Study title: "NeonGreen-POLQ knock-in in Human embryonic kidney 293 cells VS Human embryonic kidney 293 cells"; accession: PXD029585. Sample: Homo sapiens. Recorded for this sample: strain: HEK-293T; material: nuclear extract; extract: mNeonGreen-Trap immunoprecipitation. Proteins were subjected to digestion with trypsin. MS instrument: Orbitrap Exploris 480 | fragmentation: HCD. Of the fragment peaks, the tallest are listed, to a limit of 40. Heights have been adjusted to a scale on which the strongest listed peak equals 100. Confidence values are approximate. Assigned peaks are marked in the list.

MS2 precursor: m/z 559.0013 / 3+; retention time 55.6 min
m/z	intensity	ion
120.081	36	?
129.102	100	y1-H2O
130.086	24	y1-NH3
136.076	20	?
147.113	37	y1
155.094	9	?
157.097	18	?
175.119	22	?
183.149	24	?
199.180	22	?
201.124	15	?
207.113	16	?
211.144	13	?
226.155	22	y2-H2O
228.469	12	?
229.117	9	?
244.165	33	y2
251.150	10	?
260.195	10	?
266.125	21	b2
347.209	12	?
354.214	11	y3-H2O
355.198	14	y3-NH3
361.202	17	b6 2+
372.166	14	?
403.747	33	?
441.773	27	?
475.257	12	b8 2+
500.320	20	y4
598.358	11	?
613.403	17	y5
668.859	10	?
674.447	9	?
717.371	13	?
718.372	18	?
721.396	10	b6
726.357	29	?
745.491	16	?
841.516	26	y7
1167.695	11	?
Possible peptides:
1) HQVKDLLDLIKQPK: 99%
Mods: none | Precursor error: -0.5 ppm | Backbone bonds with an ion: 8 of 13 | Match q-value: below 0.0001 | Taxon: Homo sapiens | Order not shown by the fragments: H1-Q2, V3-L6, K11-Q12